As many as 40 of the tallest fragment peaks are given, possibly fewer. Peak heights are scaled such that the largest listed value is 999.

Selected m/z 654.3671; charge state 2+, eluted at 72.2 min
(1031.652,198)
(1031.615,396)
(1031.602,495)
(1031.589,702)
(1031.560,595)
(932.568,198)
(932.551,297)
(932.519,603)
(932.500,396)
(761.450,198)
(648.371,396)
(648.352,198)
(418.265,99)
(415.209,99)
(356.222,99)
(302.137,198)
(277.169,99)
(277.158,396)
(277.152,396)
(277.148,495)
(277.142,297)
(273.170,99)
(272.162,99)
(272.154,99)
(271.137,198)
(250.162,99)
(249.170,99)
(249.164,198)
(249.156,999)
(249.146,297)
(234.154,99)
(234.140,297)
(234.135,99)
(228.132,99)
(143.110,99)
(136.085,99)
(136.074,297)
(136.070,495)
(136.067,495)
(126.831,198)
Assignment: YLVGNITEAISK
P(correct): 99%
Precursor error: +4.9 ppm
Source protein: ATP synthase subunit beta, chloroplastic (atpB, P06541)
Protein positions: 465-476
Fragment annotation: 136.07 [imm Y], 234.14 [y2], 249.16 [a2], 271.14 [VGN internal], 277.15 [b2], 418.27 [y4], 648.35 [y6], 761.45 [y7], 932.50 [y9], 1031.56 [y10]

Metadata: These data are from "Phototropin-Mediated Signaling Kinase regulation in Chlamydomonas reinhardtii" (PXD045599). Source species: Chlamydomonas reinhardtii. Proteins were cut into peptides with trypsin. Acquisition was done on TripleTOF 5600.